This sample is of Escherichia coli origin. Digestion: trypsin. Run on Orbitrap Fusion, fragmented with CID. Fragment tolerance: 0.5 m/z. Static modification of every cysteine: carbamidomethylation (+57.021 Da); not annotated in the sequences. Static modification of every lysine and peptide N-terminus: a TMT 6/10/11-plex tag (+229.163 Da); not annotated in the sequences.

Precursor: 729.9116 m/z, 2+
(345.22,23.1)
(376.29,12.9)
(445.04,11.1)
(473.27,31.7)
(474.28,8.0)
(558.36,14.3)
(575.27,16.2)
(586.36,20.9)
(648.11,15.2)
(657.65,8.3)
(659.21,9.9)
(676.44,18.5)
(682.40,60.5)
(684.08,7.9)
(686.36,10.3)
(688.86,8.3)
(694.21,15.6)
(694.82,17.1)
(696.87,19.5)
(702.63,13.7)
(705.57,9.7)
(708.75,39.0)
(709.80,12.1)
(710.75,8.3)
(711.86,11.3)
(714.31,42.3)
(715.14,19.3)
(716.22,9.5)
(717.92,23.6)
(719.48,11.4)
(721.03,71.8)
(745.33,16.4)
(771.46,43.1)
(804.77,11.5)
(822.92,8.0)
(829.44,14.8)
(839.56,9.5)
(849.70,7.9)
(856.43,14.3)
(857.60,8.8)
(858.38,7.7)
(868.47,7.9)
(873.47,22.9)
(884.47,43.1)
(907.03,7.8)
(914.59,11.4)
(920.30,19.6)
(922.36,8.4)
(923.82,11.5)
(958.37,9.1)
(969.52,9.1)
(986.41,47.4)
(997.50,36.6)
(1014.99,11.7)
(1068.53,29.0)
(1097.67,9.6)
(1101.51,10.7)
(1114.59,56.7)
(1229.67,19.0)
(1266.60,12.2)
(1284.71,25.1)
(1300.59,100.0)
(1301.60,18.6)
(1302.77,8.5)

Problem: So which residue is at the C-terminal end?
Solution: R, arginine.

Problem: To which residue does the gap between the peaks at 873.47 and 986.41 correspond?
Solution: Observed 112.94, residue mass 113.08, matched to leucine or isoleucine (L/I).

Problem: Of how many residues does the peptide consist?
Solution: The peptide has 11 residues.

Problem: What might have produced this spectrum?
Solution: DQLQGILASER
Match confidence: 99%

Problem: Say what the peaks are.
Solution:
- b1, 345.22
- a2 or y4-NH3, 445.04
- b2, 473.27
- b2 M+1, 474.28
- a3, 558.36
- y5, 575.27
- b3, 586.36
- a4, 686.36
- b4, 714.31
- b4 M+1, 715.14
- precursor-H2O^2+, 721.03
- y7, 745.33
- b5, 771.46
- y8-NH3 or a6, 856.43
- y8, 873.47
- b6, 884.47
- y9-NH3 or a7, 969.52
- y9, 986.41
- b7, 997.50
- b8, 1068.53
- y10, 1114.59
- b10-H2O, 1266.60
- b10, 1284.71